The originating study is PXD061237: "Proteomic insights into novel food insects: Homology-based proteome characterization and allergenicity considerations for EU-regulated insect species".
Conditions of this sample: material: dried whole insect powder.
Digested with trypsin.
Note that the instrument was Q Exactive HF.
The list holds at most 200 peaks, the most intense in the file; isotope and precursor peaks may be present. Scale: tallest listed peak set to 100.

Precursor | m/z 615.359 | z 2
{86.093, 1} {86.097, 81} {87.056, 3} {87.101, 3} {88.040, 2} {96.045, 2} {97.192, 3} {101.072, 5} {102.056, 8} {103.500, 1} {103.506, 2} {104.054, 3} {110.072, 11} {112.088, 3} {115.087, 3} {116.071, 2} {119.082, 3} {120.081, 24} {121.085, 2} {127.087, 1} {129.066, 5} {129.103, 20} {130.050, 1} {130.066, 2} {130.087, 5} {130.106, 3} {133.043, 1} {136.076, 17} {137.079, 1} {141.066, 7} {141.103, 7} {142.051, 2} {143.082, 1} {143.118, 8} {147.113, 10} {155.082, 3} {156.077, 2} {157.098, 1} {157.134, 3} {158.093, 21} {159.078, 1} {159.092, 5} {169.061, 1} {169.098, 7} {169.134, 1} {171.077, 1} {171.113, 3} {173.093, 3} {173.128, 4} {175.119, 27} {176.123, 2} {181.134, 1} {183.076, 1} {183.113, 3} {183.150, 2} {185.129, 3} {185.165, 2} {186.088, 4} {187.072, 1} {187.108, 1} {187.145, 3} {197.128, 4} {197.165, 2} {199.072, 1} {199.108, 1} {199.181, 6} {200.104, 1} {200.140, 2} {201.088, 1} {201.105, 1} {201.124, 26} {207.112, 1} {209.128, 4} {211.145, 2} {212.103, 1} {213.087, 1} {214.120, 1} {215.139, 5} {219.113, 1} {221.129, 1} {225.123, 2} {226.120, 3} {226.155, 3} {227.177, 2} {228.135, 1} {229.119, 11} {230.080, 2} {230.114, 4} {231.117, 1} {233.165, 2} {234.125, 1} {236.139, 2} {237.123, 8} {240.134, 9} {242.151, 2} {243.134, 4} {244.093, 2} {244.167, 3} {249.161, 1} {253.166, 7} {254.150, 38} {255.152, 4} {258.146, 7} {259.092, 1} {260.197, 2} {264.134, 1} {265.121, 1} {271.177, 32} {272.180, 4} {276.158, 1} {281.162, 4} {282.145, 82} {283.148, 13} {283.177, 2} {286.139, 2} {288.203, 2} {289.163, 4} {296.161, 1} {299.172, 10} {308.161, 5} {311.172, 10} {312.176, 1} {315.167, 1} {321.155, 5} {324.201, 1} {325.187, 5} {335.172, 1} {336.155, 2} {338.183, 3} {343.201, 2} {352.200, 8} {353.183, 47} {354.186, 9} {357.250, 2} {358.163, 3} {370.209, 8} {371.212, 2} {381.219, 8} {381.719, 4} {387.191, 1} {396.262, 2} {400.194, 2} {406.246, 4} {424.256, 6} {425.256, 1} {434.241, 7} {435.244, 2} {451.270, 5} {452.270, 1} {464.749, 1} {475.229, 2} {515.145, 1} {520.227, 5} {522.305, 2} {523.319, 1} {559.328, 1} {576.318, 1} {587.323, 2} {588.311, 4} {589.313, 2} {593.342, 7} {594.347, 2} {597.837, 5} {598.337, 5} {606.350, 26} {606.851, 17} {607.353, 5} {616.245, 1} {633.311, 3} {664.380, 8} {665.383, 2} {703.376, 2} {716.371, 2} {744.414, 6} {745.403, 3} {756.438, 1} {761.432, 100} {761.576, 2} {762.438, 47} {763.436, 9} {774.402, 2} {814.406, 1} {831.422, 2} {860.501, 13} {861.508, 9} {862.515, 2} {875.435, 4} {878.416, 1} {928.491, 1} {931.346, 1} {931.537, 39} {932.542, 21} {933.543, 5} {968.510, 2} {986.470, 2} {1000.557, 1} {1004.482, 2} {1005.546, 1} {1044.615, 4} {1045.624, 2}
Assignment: [Carbamidomethyl]-QLAVPAAALYR
Est. probability: 0.55
Alternatives: another sequence or form [0.45]
Interpreted peaks:
- y1, 175.119
- y2, 338.183
- y3, 451.270
- y4, 522.305
- y5, 593.342
- y6, 664.380
- y7, 761.432
- y7(2+), 381.219
- y8, 860.501
- y9, 931.537
- y10, 1044.615
- b1, 186.088
- b2, 299.172
- b3, 370.209
- y2-NH3, 321.155
- y3-NH3, 434.241
- y5-NH3, 576.318
- b2-H2O, 281.162
- b2-NH3, 282.145
- b3-H2O, 352.200
- b3-NH3, 353.183
- a1, 158.093
- a2, 271.177
- p-H2O(2+), 606.350
- internal-AA-CO, 115.087
- internal-PA-CO, 141.103
- internal-AA, 143.082
- internal-AV-CO, 143.118
- internal-LA-CO, 157.134
- internal-PA, 169.098
- internal-VP-CO, 169.134
- internal-AV, 171.113
- internal-LA, 185.129
- internal-VP, 197.128
- internal-AAA, 214.120
- internal-PAA, 240.134
- internal-PAAA, 311.172
- internal-PAAAL, 424.256
- internal-PAAALY, 587.323
- immonium L/I, 86.097
- immonium Q, 101.072
- immonium R-NH3, 112.088
- immonium Y, 136.076
- immonium L/I iso1, 87.101
- immonium Y iso1, 137.079
- y1 iso1, 176.123
- a2 iso1, 272.180
- b2-NH3 iso1, 283.148
- internal-PAAA iso1, 312.176
- b3-NH3 iso1, 354.186
- b3 iso1, 371.212
- y7(2+) iso1, 381.719
- internal-PAAAL iso1, 425.256
- y3-NH3 iso1, 435.244
- y3 iso1, 452.270
- y5 iso1, 594.347
- p-H2O(2+) iso1, 606.851
- p-H2O(2+) iso2, 607.353
- y6 iso1, 665.383
- y7 iso1, 762.438
- y7 iso2, 763.436
- y8 iso1, 861.508
- y8 iso2, 862.515
- y9 iso1, 932.542
- y9 iso2, 933.543
- y10 iso1, 1045.624